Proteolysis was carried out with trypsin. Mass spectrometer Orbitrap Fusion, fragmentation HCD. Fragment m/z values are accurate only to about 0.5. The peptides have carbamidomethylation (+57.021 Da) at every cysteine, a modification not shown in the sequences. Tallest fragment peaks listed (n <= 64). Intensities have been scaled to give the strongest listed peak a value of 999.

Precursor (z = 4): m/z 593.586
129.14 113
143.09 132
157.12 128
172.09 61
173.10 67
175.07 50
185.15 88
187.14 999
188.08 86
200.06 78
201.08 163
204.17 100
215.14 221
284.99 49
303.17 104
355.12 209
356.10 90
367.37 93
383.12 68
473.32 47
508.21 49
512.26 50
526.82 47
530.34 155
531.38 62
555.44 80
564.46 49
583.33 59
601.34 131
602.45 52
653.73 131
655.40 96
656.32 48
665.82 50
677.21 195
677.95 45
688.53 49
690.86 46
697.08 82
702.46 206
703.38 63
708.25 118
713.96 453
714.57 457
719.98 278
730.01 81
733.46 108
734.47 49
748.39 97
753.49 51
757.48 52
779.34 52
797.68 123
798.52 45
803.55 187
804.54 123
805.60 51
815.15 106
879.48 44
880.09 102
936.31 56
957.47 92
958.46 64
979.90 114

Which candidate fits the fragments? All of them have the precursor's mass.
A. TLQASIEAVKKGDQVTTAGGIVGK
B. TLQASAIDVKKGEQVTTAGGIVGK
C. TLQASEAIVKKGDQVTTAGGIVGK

A.

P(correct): 99%
Explained peaks:
- y2, 204.17
- y3, 303.17
- y5, 473.32
- y6, 530.34
- y7, 601.34
- y8, 702.46
- y9, 803.55
- y14^2, 665.82
- y15^2, 730.01
- y17^2, 815.15
- y18^2, 879.48
- y20^2, 979.90
- y21^3, 677.21
- y22^3, 719.98
- b2, 215.14
- y1-H2O, 129.14
- y7-H2O, 583.33
- y22-H2O^3, 713.96
- a2, 187.14
- y6 iso1, 531.38
- y7 iso1, 602.45
- y8 iso1, 703.38
- y9 iso1, 804.54